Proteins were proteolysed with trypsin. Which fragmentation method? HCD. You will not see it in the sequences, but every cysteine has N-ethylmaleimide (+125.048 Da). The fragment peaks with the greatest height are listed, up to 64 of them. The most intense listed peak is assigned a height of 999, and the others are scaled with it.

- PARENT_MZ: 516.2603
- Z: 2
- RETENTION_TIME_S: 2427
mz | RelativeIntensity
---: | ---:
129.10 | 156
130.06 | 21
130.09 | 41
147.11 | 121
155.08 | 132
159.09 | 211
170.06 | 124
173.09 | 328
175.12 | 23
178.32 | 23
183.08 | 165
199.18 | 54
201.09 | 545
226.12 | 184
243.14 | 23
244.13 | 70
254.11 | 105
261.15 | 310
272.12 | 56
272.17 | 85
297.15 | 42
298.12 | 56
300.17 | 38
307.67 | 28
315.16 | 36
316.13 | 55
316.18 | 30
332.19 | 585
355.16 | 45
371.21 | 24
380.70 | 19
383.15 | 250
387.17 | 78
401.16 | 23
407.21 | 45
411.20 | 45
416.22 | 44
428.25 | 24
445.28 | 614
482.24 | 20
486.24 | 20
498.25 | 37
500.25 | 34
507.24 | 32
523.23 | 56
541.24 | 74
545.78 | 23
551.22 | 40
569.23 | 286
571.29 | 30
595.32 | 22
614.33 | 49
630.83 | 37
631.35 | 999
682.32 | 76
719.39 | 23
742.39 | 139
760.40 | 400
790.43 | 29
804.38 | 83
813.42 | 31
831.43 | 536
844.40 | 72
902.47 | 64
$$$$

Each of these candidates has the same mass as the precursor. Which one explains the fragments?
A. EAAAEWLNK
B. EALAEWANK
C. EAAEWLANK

EAAEWLANK, option C. Counting the matched b and y ions gives 9 for A, 7 for B and 14 for C.

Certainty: almost certain, 99%
Assignments: y1 = 147.11; y2 = 261.15; y3 = 332.19; y4 = 445.28; y5 = 631.35; y5++ = 316.18; y6 = 760.40; y6++ = 380.70; y7 = 831.43; y7++ = 416.22; y8 = 902.47; b2 = 201.09; b3 = 272.12; b4 = 401.16; y1-H2O = 129.10; y1-NH3 = 130.09; y2-H2O = 243.14; y3-NH3 = 315.16; y4-NH3 = 428.25; y5-NH3 = 614.33; y5-NH3++ = 307.67; y6-H2O = 742.39; y7-H2O = 813.42; y7-H2O++ = 407.21; b2-H2O = 183.08; b3-H2O = 254.11; b4-H2O = 383.15; b5-H2O = 569.23; b6-H2O = 682.32; a2 = 173.09; a3 = 244.13; int WL-CO = 272.17; int EW-H2O = 298.12; int WL = 300.17; int EW = 316.13; int WLA = 371.21; int AEW = 387.17; int AEWL = 500.25; immonium W = 159.09